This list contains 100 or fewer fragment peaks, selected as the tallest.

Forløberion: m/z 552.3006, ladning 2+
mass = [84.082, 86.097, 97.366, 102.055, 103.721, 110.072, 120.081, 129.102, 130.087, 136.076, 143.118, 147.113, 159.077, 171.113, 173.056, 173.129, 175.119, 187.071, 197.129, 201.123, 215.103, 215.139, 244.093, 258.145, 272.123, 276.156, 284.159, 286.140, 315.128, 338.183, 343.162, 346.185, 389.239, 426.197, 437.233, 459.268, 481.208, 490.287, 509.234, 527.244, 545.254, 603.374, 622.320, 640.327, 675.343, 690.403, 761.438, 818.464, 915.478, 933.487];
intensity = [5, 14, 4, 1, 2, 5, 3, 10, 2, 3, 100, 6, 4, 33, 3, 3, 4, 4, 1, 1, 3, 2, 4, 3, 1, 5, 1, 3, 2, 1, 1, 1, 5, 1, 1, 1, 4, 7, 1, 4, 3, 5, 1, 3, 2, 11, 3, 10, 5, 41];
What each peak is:
ion	m/z
y1 +K	147.113
y2 +E	276.156
y3 +I	389.239
y4 +T	490.287
y5 +L	603.374
y6 +S	690.403
y7 +A	761.438
y8 +G	818.464
y9 +D	933.487
b2 +AV	171.113
b3 +D	286.140
b4 +G	343.162
y1-H2O	129.102
y1-NH3	130.087
y9-H2O	915.478
a2	143.118
a3	258.145
internal-AS	159.077
internal-DG	173.056
internal-SL-CO	173.129
internal-LT-H2O	197.129
internal-SL	201.123
internal-VD	215.103
internal-LT	215.139
internal-DGA	244.093
internal-VDG	272.123
Imm-K-NH3	84.082
Imm-L/I	86.097
Imm-E	102.055
Possible identities:
- AVDGASLTIEK - 99%
Elemental formula: C47H82N12O18; Calculated monoisotopic mass: 1102.5870 Da; Precursor mass error: -0.3 ppm; Share of listed intensity explained: 85%; Protein match: Amino acid/amide ABC transporter ATP-binding protein 1, HAAT family (Pden_3931, A1B903); Residues: 25-35; Observed mass: 1102.587 Da; Residues the ladder does not order: A1-V2

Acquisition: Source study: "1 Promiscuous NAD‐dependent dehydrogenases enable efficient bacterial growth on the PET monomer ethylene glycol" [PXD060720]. Sample source (organism): Paracoccus denitrificans SD1. Experimental condition: material: cells. Proteins were subjected to digestion with trypsin. These are HCD spectra acquired on Orbitrap Exploris 480.